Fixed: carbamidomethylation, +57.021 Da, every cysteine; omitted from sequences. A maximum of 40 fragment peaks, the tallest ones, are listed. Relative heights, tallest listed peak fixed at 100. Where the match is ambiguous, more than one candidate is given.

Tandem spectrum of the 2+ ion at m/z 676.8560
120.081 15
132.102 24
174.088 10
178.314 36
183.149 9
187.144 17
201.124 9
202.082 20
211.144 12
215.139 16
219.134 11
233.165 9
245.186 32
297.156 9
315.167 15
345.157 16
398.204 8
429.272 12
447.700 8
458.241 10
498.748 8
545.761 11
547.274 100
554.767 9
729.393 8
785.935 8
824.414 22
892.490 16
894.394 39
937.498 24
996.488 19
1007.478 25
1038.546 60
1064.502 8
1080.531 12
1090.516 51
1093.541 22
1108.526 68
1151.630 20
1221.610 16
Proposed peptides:
- NSLTINNDITLL with a sodium ion in place of a proton (+21.982 Da); the site is not settled [probable, 90%]
From protein: Chymotrypsinogen A (P00766)
Protein positions: 95-106
Protein's organism: Bos taurus
Peaks accounted for: 132.10 y1 | 245.19 y2 | 824.41 y7 | 937.50 y8 | 1038.55 y9 | 1151.63 y10 | 202.08 b2 | 315.17 b3 | 894.39 b8 | 1007.48 b9 | 1108.53 b10 | 1221.61 b11 | 297.16 b3-H2O | 398.20 b4-H2O | 1090.52 b10-H2O | 174.09 a2 | 1080.53 a10 | 187.14 int LT-CO | 201.12 int SL | 215.14 int LT

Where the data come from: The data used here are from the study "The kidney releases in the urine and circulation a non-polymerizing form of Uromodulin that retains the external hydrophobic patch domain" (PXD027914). Origin (species): Homo sapiens. The sample: method: Orbitrap Fusion Lumos, chymotrypsin digest, EThcD. For digestion, chymotrypsin was used. The fragments were produced by HCD.